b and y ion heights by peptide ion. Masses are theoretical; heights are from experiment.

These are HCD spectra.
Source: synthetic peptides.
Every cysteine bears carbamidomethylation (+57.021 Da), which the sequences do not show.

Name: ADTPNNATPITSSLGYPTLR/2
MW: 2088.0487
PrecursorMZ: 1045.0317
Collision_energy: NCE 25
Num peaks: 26
175.119 40 y1
288.203 10 y2
486.303 380 y4
499.215 10 b5
613.258 40 b6
649.367 40 y5
652.864 10 y12++
684.295 100 b7
706.388 130 y6
785.342 200 b8
819.472 40 y7
901.476 320 y17++
906.504 60 y8
952.000 80 y18++
993.536 90 y9
995.479 20 b10
1094.584 130 y10
1096.527 10 b11
1183.559 20 b12
1207.668 30 y11
1304.721 999 y12
1405.769 330 y13
1476.806 100 y14
1590.849 30 y15
1603.760 40 b16
1704.891 10 y16

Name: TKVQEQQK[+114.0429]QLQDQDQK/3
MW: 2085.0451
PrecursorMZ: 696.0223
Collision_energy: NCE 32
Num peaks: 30
147.113 190 y1
230.150 719 b2
275.171 470 y2
329.218 370 b3
390.198 250 y3
457.277 150 b4
518.257 340 y4
542.791 130 b8++
586.320 190 b5
606.820 120 b9++
622.815 140 y9++
633.284 709 y5
663.362 90 b10++
686.844 60 y10++
714.378 180 b6
727.392 50 b11++
761.342 709 y6
784.905 30 b12++
815.395 100 y12++
842.437 310 b7
874.427 999 y7
879.424 80 y13++
906.448 70 b14++
928.958 230 y14++
970.477 70 b15++
1002.485 390 y8
1084.575 100 b8
1212.633 40 b9
1244.623 150 y9
1325.717 50 b10

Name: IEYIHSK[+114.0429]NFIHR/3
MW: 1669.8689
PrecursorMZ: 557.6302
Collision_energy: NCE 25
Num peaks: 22
175.119 30 y1
243.134 230 b2
312.178 30 y2
406.197 40 b3
425.262 30 y3
493.259 20 b7++
508.275 40 y7++
519.281 10 b4
572.330 30 y4
576.805 200 y8++
623.814 20 b9++
633.347 130 y9++
656.340 10 b5
686.373 50 y5
714.878 999 y10++
743.372 10 b6
748.886 20 b11++
779.400 679 y11++
928.511 10 y6
985.510 20 b7
1015.543 30 y7
1152.602 10 y8

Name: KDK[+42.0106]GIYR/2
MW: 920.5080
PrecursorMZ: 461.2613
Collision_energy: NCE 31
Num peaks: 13
175.119 180 y1
244.129 60 b2
338.182 90 y2
339.700 20 y5++
397.214 20 y6++
414.235 50 b3
451.266 40 y3
471.256 20 b4
508.288 370 y4
584.340 40 b5
678.393 589 y5
747.404 20 b6
793.420 999 y6

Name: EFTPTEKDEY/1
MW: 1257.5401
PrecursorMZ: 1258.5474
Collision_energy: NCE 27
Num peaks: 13
277.118 30 b2
378.166 50 b3
554.246 460 y4
576.266 30 b5
683.288 190 y5
705.309 90 b6
784.336 30 y6
833.404 60 b7
881.389 999 y7
948.431 260 b8
982.436 220 y8
1077.474 350 b9
1129.505 40 y9

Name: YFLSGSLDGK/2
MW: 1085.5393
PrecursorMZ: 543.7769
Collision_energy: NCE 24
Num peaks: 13
204.134 50 y2
311.139 629 b2
319.161 20 y3
388.711 40 y8++
424.223 90 b3
432.245 10 y4
462.245 20 y9++
511.255 30 b4
519.277 20 y5
576.299 170 y6
663.331 539 y7
776.415 999 y8
923.483 130 y9

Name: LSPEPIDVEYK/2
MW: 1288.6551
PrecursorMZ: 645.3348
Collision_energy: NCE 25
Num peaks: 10
201.123 80 b2
310.176 30 y2
427.219 20 b4
432.229 80 y7++
538.287 20 y4
545.277 999 y9++
588.793 70 y10++
863.451 220 y7
992.494 10 y8
1089.546 70 y9

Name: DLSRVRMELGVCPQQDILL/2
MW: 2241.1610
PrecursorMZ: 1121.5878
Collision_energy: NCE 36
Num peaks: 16
229.118 148 b2
245.186 55 y2
472.251 55 b4
571.320 19 b5
708.858 37 b12++
821.414 37 b14++
826.467 55 y7
885.443 185 b15++
942.956 999 b16++
986.498 19 y8
987.504 37 b8
999.498 92 b17++
1007.532 37 y17++
1056.040 92 b18++
1064.074 259 y18++
1100.588 19 b9

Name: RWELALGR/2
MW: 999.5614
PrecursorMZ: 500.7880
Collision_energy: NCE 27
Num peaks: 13
175.119 939 y1
343.188 90 b2
345.224 80 y3
385.221 120 b6++
416.262 90 y4
472.230 300 b3
529.346 340 y5
585.314 120 b4
656.352 360 b5
658.388 290 y6
769.436 569 b6
826.457 549 b7
844.468 999 y7

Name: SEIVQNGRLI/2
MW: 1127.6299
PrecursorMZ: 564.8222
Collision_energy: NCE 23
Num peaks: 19
132.102 50 y1
217.082 629 b2
245.186 80 y2
330.166 749 b3
350.709 40 y6++
400.243 60 y7++
429.234 280 b4
442.733 130 b8++
456.785 320 y8++
458.309 190 y4
499.275 110 b9++
557.293 80 b5
572.352 519 y5
671.336 40 b6
700.410 999 y6
799.478 729 y7
884.458 140 b8
912.562 300 y8
997.543 60 b9

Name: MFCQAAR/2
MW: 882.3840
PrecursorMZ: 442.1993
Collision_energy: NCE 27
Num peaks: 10
175.119 50 y1
246.156 40 y2
279.116 120 b2
303.145 120 y5++
317.193 100 y3
376.679 130 y6++
439.147 40 b3
445.252 250 y4
605.282 999 y5
752.351 410 y6

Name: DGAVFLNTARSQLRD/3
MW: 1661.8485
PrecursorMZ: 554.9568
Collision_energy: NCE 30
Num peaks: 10
173.056 180 b2
244.093 300 b3
343.161 40 b4
473.757 20 y8++
530.778 110 y9++
531.289 50 y4
587.320 250 y10++
660.855 999 y11++
710.389 430 y12++
745.907 60 y13++

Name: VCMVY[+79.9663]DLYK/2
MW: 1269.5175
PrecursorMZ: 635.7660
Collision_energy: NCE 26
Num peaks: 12
147.113 60 y1
260.106 519 b2
310.176 50 y2
391.147 140 b3
423.260 40 y3
490.215 20 b4
506.216 40 y7++
586.232 549 y8++
781.317 240 y5
880.385 420 y6
1011.426 999 y7
1171.456 60 y8